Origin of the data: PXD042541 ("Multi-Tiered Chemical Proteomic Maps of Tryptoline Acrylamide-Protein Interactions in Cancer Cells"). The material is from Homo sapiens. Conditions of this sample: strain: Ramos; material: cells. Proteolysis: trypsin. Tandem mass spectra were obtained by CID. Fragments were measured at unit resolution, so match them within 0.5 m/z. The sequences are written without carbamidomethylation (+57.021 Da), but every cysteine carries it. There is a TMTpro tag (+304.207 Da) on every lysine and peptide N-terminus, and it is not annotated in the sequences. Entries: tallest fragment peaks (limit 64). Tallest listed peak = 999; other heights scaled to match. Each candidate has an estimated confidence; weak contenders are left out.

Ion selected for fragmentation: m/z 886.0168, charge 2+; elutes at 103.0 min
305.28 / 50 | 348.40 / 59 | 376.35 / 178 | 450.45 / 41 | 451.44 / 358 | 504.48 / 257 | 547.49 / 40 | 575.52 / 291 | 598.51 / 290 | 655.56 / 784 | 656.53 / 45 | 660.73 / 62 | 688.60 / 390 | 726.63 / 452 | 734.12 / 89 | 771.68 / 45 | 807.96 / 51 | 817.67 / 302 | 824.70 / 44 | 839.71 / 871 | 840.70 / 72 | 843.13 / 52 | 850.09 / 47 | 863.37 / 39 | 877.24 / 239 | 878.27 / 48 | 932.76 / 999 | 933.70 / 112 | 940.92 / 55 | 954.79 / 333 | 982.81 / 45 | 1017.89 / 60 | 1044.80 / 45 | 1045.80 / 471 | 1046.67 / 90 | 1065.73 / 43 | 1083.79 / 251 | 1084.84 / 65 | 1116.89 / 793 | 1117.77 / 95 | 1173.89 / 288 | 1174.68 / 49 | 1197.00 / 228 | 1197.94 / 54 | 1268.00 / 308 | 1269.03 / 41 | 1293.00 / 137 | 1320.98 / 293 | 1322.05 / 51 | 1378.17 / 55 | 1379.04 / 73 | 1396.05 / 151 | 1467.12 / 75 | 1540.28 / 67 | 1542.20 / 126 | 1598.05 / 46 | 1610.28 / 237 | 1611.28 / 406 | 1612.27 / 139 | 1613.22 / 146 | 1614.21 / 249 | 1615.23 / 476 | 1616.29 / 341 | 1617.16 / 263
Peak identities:
451.44 → y(1) +K
598.51 → y(2) +F
655.56 → y(3) +G
726.63 → y(4) +A
839.71 → y(5) +L
954.79 → y(6) +D
1083.79 → y(7) +E
1197.00 → y(8) +L
1268.00 → y(9) +A
1396.05 → y(10) +Q
376.35 → b(1) +A
504.48 → b(2) +Q
575.52 → b(3) +A
688.60 → b(4) +L
817.67 → b(5) +E
932.76 → b(6) +D
1045.80 → b(7) +L
1116.89 → b(8) +A
1173.89 → b(9) +G
1320.98 → b(10) +F
1065.73 → y(7)-H2O
1379.04 → y(10)-NH3
348.40 → a(1)
547.49 → a(3)
660.73 → a(4)
877.24 → precursor-H2O(2+)
656.53 → y(3) M+1
840.70 → y(5) M+1
933.70 → b(6) M+1
1046.67 → b(7) M+1
1084.84 → y(7) M+1
1117.77 → b(8) M+1
1197.94 → y(8) M+1
1269.03 → y(9) M+1
1322.05 → b(10) M+1
Peptide: AQALEDLAGFK
Posterior probability: 50%
Other candidates: AQAIEDLAGFK (confidence 50%)
Precursor neutral mass: 1770.019 Da